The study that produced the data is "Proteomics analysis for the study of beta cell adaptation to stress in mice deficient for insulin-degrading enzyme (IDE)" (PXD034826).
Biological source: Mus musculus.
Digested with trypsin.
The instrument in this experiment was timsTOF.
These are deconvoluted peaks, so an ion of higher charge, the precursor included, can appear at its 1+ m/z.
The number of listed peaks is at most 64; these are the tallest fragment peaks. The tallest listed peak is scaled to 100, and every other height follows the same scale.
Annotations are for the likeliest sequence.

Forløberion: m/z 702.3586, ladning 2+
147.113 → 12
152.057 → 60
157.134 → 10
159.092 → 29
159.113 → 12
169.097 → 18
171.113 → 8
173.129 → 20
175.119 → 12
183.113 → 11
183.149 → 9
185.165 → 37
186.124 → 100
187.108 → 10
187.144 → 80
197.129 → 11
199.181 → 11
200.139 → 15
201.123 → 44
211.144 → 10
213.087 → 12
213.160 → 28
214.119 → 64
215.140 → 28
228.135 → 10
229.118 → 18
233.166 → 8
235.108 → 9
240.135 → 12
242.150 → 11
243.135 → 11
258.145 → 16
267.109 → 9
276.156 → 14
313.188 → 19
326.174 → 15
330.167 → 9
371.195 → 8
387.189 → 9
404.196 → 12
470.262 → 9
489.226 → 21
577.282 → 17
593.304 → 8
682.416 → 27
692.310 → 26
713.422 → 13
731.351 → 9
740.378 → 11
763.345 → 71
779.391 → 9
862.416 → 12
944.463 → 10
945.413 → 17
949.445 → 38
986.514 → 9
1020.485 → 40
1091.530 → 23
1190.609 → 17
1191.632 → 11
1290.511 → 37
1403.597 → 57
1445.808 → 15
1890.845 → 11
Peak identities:
ion	m/z
y3+	489.226
y5+	731.351
y7+	944.463
y8+	1091.530
y9+	1190.609
b2+	214.119
b3+	313.188
a2+	186.124
immonium W	159.092
Candidate: NVVFNVIEHFW (0.99)
Elemental formula: C69H94N16O16
Explained intensity: 22%
Backbone bonds with an ion: 5 of 10
Protein: Synaptosomal-associated protein 47 (Snap47, Q8R570)
Position in protein: 88-98
Protein's organism: Mus musculus
Neutral mass: 1402.703 Da
Termini: one end was not made by the enzyme
Stretches of unproven order: N1-V2, N5-V6, I7-E8, H9-W11